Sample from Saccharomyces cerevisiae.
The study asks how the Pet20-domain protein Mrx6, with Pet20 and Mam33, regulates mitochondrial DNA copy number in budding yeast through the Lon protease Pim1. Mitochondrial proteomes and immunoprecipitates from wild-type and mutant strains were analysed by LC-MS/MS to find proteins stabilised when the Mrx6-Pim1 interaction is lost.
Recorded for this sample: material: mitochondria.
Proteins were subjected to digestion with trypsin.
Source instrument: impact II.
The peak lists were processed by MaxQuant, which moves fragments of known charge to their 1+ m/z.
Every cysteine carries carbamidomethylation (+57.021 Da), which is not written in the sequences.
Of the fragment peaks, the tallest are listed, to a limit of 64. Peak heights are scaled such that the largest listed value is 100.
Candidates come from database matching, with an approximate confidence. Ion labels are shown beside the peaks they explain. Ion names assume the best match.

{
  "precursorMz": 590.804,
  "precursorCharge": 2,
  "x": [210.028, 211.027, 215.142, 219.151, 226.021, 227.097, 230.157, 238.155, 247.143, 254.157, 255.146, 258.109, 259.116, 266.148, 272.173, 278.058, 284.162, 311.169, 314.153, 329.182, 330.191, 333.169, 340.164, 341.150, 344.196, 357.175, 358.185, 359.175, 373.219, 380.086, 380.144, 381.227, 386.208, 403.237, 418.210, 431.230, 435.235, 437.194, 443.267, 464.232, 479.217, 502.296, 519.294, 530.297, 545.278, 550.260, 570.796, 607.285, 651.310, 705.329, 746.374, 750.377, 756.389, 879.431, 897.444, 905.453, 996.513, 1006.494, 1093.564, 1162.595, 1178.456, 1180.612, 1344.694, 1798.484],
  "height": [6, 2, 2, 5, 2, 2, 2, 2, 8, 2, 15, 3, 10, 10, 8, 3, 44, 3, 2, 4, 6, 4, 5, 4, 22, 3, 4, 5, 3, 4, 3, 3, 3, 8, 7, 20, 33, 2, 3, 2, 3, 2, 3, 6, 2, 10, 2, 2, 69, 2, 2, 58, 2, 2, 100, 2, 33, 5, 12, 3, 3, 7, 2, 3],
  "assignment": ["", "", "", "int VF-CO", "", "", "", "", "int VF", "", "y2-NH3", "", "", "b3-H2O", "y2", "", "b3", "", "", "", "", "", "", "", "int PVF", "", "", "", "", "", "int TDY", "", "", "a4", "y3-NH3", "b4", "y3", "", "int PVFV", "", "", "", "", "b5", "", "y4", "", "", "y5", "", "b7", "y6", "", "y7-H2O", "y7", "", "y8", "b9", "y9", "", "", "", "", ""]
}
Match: SPVFVTDYPR
Certainty: 99%
Next best: nothing close
PTMs: none | Elemental formula: C55H81N13O16 | Calculated mass: 1179.5924 Da | Share of listed intensity explained: 79% | Backbone bonds with an ion: 9 of 9 | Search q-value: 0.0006 | From protein: Asparagine--tRNA ligase, mitochondrial (SLM5, P25345) | Position in protein: 375-384 | Protein's organism: Saccharomyces cerevisiae | Neutral mass: 1179.593 Da | Residues whose order the peaks leave open: none